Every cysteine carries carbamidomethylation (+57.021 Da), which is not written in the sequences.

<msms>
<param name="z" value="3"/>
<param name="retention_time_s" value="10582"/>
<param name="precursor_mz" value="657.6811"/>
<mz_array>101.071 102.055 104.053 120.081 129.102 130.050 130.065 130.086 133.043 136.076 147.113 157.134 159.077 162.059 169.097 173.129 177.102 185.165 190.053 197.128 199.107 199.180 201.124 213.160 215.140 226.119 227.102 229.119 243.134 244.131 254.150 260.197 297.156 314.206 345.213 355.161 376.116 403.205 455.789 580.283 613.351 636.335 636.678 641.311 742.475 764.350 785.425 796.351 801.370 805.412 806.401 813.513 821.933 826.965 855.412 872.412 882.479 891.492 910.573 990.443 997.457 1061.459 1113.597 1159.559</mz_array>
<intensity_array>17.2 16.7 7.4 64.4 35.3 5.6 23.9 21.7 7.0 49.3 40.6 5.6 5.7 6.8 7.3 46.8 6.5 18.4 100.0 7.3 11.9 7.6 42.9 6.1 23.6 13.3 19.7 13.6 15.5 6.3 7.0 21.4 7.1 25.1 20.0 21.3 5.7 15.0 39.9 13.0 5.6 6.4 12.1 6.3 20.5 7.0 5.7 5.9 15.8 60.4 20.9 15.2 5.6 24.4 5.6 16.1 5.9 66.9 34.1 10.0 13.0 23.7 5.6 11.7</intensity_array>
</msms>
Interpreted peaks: 147.11: y1, 260.20: y2, 742.48: y8, 813.51: y9, 910.57: y10, 455.79: y10++, 826.97: y17++, 891.49: y18++, 190.05: b1, 376.12: b3, 1061.46: b9, 129.10: y1-H2O, 130.09: y1-NH3, 882.48: y18-H2O++, 997.46: b9-CH4SO, 162.06: a1, 226.12: int(PAG), 297.16: int(APAG), 102.06: immonium E, 104.05: immonium M
Matches: {"[Acetyl]-M[Oxidation]EGSLEREAPAGALAAVLK": 0.90}
PTMs: acetylation on the N-terminus and oxidation on M1
Elemental formula: C84H143N23O29S
Error: +3.6 ppm
Matched intensity: 42%
Cleavages seen: 8 of 18
From protein: Deoxyhypusine synthase (DHPS, P49366)
Location: 1-19
Protein's organism: Homo sapiens
Precursor neutral mass: 1970.021 Da
Residues whose order the peaks leave open: S4-A9, G12-V17

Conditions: The analysed material came from Homo sapiens. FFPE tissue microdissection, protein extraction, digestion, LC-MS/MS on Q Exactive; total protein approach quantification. The sample: material: colorectal tissue, microdissected cells (FFPE); clinical group: cancer. Digested with trypsin. Frag. method: HCD.